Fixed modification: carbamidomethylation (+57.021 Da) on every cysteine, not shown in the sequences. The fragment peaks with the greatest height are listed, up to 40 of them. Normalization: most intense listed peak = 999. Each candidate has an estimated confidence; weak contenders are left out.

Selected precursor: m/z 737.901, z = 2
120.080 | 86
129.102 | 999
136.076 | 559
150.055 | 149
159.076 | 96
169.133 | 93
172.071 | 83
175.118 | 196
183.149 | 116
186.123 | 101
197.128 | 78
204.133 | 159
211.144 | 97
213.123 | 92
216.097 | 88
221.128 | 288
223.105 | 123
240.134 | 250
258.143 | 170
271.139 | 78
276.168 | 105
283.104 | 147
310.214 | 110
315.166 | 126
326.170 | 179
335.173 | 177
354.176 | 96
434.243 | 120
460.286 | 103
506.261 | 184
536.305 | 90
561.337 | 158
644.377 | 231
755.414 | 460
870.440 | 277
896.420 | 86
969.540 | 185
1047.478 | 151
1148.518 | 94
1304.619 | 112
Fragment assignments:
y2	204.13
y3	335.17
y4	434.24
y6	644.38
y9	969.54
b4	506.26
y1-18	129.10
y2-18	186.12
y7-18	755.41
a2	221.13
internal-EPV	326.17
internal-PVEPI	536.31
F immonium	120.08
Proposed peptide: TFKEPVEPIVMGK
Conf.: probable, 90%
Modified residues: none; Calculated monoisotopic mass: 1473.7901 Da; Intensity explained: 46%; Bond coverage: 5 of 12; Protein: Ribosome maturation factor RimM (rimM, B4EUW5); Location: 6-18; Observed mass: 1473.787 Da

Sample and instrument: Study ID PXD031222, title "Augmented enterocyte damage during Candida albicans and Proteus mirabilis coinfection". The study covers Candida albicans and Proteus mirabilis HI4320. Sample details: strain: HI4320; medium: KBM cell culture medium; treatment: none (unconditioned medium); time: 5 h. The protein sample was treated with trypsin for digestion. Run on Q Exactive HF.